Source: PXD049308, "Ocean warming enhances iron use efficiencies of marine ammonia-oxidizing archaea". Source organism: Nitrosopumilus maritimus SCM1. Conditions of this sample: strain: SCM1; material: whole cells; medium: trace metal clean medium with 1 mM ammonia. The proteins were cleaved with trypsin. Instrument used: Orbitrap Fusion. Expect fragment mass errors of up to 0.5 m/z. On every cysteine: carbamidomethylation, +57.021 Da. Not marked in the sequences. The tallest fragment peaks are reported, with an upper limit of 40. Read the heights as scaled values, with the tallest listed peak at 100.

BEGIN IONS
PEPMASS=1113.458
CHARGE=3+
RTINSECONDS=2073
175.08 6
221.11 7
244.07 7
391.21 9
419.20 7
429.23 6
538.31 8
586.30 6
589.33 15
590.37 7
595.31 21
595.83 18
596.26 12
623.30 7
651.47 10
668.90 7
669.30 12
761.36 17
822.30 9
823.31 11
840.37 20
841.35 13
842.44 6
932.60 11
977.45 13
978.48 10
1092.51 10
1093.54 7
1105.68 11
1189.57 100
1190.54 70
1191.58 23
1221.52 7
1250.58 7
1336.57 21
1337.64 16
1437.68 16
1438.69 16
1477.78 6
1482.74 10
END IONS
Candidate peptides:
1. YQDTDGCPDSVDGALSGYTFPDTDGDGIEDR (90%)
Modified residues: only the fixed ones
Molecular formula: C138H200N36O59S
Monoisotopic mass: 3337.3477 Da
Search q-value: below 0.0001
Measured neutral mass: 3337.352 Da
Order not fixed by the main ion series: Y1-D5, G6-C7, P8-Y18, T23-D24, G25-D26, G27-I28, E29-D30
Annotated peaks:
- 175.08: y1 +R
- 419.20: y3 +ED
- 589.33: y5 +GI
- 761.36: y7 +GD
- 977.45: y9 +TD
- 1092.51: y10 +D
- 1189.57: y11 +P
- 1336.57: y12 +F
- 668.90: y12++
- 1437.68: y13 +T
- 623.30: b5
- 840.37: b7 +GC
- 586.30: y11-H2O++
- 822.30: b7-H2O
- 823.31: b7-NH3
- 1221.52: b11-NH3
- 595.31: a5 or y11++
- 590.37: y5 isotope
- 978.48: y9 isotope
- 1093.54: y10 isotope
- 1190.54: y11 isotope
- 1337.64: y12 isotope
- 1438.69: y13 isotope